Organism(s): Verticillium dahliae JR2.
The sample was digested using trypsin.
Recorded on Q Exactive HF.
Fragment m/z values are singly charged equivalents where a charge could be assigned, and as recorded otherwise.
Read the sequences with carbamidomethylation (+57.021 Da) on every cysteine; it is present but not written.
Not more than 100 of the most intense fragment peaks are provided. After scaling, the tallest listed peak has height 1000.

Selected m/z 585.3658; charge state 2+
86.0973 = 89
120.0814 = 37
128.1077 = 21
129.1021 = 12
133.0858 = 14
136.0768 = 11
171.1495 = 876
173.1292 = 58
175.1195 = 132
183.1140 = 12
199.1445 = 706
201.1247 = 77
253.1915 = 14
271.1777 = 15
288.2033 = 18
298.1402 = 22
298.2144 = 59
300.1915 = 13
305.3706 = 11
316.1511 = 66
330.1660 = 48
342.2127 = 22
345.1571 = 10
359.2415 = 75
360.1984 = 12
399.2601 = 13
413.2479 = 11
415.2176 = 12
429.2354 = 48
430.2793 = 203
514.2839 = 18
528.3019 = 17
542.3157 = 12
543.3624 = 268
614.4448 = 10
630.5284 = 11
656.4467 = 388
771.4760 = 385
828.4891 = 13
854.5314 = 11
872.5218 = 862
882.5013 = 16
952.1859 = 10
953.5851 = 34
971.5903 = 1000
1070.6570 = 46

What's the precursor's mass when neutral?
The expression (m/z − 1.00728) × 2 evaluates to 1168.717 Da.

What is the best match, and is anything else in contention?
VVVTDLLAALR
Posterior probability: 0.99

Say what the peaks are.
| m/z | ion |
|---|---|
| 86.0973 | imm. L/I |
| 171.1495 | a2 |
| 173.1292 | int(VT-CO) |
| 175.1195 | y1 |
| 183.1140 | int(VT-H2O) |
| 199.1445 | b2 |
| 201.1247 | int(VT) |
| 271.1777 | y2-NH3 |
| 288.2033 | y2 |
| 298.1402 | int(VTD-H2O) |
| 298.2144 | b3 |
| 300.1915 | int(VVT) |
| 316.1511 | int(VTD) |
| 330.1660 | int(TDL) |
| 342.2127 | y3-NH3 |
| 359.2415 | y3 |
| 399.2601 | b4 |
| 413.2479 | y4-NH3 |
| 415.2176 | int(VVTD) |
| 429.2354 | int(VTDL) |
| 430.2793 | y4 |
| 514.2839 | b5 |
| 543.3624 | y5 |
| 656.4467 | y6 |
| 771.4760 | y7 |
| 872.5218 | y8 |
| 953.5851 | y9-H2O |
| 971.5903 | y9 |
| 1070.6570 | y10 |

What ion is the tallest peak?
m/z 971.5903, ion y9, the last 9 residues (VTDLLAALR), charge 1+.

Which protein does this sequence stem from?
Tyrosinase copper-binding domain-containing protein (BJF96_g8120, A0A2J8BUT4), residues 475 to 485.

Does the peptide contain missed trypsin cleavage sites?
Count: 0.